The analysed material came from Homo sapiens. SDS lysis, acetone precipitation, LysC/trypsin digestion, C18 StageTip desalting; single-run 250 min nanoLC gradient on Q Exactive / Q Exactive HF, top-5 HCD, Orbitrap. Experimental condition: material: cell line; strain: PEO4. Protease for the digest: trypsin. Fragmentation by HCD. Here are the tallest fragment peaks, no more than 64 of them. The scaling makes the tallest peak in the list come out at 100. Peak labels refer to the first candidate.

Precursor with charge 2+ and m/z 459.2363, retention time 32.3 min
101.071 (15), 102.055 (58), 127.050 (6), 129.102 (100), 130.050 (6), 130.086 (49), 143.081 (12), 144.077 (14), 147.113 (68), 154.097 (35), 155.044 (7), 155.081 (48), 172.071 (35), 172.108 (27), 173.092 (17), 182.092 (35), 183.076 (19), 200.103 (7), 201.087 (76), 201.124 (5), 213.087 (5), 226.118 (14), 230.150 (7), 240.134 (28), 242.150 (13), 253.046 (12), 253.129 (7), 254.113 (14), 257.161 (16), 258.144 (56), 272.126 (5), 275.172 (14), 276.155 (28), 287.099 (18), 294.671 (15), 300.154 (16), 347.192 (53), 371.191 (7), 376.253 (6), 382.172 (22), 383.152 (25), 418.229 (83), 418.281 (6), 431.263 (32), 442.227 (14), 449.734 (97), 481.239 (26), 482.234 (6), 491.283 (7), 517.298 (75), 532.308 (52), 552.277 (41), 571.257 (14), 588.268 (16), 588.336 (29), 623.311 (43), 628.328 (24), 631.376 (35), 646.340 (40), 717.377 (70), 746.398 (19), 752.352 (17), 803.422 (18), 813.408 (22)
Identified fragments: a1 101.071 | imm E 102.055 | y1-H2O 129.102 | y1-NH3 130.086 | int(AA) 143.081 | y1 147.113 | a2 172.108 | int(AE-CO) 173.092 | b2-H2O 182.092 | b2-NH3 183.076 | b2 200.103 | int(AE) 201.087 | int(VAA) 242.150 | b3-H2O 253.129 | b3-NH3 254.113 | y2-H2O 258.144 | int(AAE) 272.126 | y2 276.155 | int(AEV) 300.154 | y3 347.192 | int(AAEV) 371.191 | b4-H2O 382.172 | b4-NH3 383.152 | y4 418.229 | precursor-H2O++ 449.734 | b5-H2O 481.239 | y5 517.298 | b6-H2O 552.277 | b7-H2O 623.311 | y6-H2O 628.328 | y6 646.340 | y7 717.377 | b8-H2O 752.352
Best match: QAAEVAAEK selected as M+1 (confidence 0.90)
Modified residues: none
Calculated mass: 915.4662 Da
Intensity explained: 69%
Bond coverage: 7 of 8
Precursor neutral mass: 916.458 Da (M+1 peak)